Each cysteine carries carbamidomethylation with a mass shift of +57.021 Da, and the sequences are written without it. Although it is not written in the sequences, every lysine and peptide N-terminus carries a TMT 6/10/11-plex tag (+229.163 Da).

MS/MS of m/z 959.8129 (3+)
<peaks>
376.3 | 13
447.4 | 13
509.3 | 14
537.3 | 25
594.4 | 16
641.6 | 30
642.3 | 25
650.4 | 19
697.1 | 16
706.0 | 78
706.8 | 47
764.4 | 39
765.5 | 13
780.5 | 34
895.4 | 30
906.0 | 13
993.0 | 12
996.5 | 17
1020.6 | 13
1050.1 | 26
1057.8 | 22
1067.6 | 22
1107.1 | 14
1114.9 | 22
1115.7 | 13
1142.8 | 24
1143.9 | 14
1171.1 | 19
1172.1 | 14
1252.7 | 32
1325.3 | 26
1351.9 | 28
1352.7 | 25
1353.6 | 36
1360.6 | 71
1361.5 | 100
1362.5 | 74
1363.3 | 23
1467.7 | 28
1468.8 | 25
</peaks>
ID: GSYLNMTAGNNDEMITRGEFAK
Probability: 0.99
Molecular formula: C117[13C]8H199N31[15N]2O40S2
Precursor error: -1.2 ppm
Intensity explained: 43%
Bond coverage: 13 of 21
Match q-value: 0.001
Precursor neutral mass: 2876.417 Da
Residues the ladder does not order: G1-S2, G9-D12, M14-R17, G18-E19
Interpreted peaks:
<peaks>
376.3 | 13 [y1]
447.4 | 13 [y2]
509.3 | 14 [a3]
537.3 | 25 [b3]
594.4 | 16 [y3]
641.6 | 30 [y9++]
642.3 | 25 [none]
650.4 | 19 [b4]
697.1 | 16 [none]
706.0 | 78 [none]
706.8 | 47 [none]
764.4 | 39 [b5]
765.5 | 13 [b5 M+1]
780.5 | 34 [y5]
895.4 | 30 [b6]
906.0 | 13 [y14++]
993.0 | 12 [none]
996.5 | 17 [b7]
1020.6 | 13 [y7-NH3]
1050.1 | 26 [none]
1057.8 | 22 [y17++]
1067.6 | 22 [b8]
1107.1 | 14 [none]
1114.9 | 22 [y18++]
1115.7 | 13 [none]
1142.8 | 24 [b19++]
1143.9 | 14 [none]
1171.1 | 19 [y19++]
1172.1 | 14 [none]
1252.7 | 32 [y20++]
1325.3 | 26 [none]
1351.9 | 28 [none]
1352.7 | 25 [none]
1353.6 | 36 [none]
1360.6 | 71 [none]
1361.5 | 100 [none]
1362.5 | 74 [none]
1363.3 | 23 [none]
1467.7 | 28 [b12]
1468.8 | 25 [b12 M+1]
</peaks>

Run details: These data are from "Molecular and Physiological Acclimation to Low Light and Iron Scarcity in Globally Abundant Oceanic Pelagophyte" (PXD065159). The biological material was derived from Pelagomonas calceolata. Recorded for this sample: strain: CCMP1756; material: cells; medium: Aquil synthetic seawater; mixed conditions: iron replete, deplete and resupply at high and low light, day and night, plus pooled reference; fraction: 10. The protein sample was treated with trypsin for digestion. The peptide ions were fragmented by CID; the mass spectrometer was LTQ Orbitrap Velos. Low-resolution MS/MS; allow 0.5 m/z on fragment masses.